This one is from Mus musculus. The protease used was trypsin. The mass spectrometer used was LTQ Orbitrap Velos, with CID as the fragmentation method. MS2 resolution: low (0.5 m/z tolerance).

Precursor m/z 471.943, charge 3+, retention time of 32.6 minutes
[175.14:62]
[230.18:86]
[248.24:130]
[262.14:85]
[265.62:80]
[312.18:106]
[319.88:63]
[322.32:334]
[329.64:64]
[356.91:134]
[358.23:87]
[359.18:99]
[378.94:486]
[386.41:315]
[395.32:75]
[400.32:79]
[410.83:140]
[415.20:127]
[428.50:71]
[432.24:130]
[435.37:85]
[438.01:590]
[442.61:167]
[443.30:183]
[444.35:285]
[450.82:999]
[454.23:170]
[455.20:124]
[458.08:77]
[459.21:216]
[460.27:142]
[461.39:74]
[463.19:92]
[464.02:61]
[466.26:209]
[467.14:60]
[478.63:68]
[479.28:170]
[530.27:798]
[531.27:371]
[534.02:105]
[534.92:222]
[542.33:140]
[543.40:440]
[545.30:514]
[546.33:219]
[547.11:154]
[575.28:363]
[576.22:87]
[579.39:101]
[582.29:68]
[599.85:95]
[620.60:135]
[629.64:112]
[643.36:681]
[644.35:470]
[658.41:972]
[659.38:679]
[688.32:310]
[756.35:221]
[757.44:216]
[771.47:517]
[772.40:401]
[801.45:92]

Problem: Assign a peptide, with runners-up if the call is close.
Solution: {"(tmt)-SDIIILAM(ox)HR": "very strong"}

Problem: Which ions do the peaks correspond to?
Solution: 175.14 = y1 +R, 312.18 = y2 +H, 459.21 = y3 +M(ox), 230.18 = y3^2+, 530.27 = y4 +A, 265.62 = y4^2+, 643.36 = y5 +L, 322.32 = y5^2+, 756.35 = y6 +I, 378.94 = y6^2+, 435.37 = y7^2+ +I, 432.24 = b2 +(tmt)-SD, 545.30 = b3 +I, 658.41 = b4 +I, 771.47 = b5 +I, 386.41 = b5^2+, 620.60 = b9^2+, 466.26 = p-18^3+, 531.27 = y4 isotope, 546.33 = b3 isotope

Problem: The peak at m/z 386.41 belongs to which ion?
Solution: The ion at m/z 386.41 is b5^2+, corresponding to the first 5 residues (SDIII), charge 2+.